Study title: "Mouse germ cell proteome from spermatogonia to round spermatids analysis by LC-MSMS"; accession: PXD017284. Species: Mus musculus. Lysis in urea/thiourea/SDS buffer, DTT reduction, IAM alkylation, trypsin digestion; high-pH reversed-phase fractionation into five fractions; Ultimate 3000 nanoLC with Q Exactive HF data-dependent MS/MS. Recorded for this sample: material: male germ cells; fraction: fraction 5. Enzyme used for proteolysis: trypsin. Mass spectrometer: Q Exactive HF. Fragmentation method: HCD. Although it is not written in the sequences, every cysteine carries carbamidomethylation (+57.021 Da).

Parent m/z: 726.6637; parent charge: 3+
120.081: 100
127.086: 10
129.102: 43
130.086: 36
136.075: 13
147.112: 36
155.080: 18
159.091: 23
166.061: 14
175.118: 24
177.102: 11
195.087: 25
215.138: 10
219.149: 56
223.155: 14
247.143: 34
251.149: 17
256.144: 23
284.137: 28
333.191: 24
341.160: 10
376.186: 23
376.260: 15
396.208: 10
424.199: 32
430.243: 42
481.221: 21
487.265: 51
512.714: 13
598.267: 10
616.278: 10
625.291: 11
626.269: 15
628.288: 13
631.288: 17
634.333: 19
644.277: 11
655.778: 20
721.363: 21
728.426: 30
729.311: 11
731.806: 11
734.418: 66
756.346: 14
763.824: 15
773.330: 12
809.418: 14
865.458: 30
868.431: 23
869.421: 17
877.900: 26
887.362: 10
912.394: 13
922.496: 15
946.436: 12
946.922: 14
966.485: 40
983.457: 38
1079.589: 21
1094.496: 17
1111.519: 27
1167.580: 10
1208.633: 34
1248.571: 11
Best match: [+42.0106]-MIHGFQSSHQDFSFGPWK
Confidence: 99%
Molecular formula: C101H136N26O27S
Monoisotopic mass: 2176.9789 Da
Precursor mass error: -4.4 ppm
Bonds covered: 15 of 17
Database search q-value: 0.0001
From protein: TIP41-like protein (Tiprl, Q8BH58)
Residues: 2-19
Measured neutral mass: 2176.969 Da
Labelled peaks:
y1: 147.112
y2: 333.191
y3: 430.243
y4: 487.265
y5: 634.333
y6: 721.363
y7: 868.431
y8: 983.457
y9: 1111.519
y10: 1248.571
y15(2+): 877.900
y16(3+): 631.288
b3: 424.199
b4: 481.221
b5: 628.288
b6: 756.346
b10(2+): 598.267
b11(2+): 655.778
b12(2+): 729.311
y1-H2O: 129.102
y1-NH3: 130.086
y9-NH3: 1094.496
y10-NH3(2+): 616.278
b8-H2O: 912.394
b13-H2O(2+): 763.824
a3: 396.208
internal GP-CO: 127.086
internal GP: 155.080
internal HG: 195.087
internal IH-CO: 223.155
internal IH: 251.149
internal PW-CO: 256.144
internal PW: 284.137
internal GPW: 341.160
imm. F: 120.081
imm. W: 159.091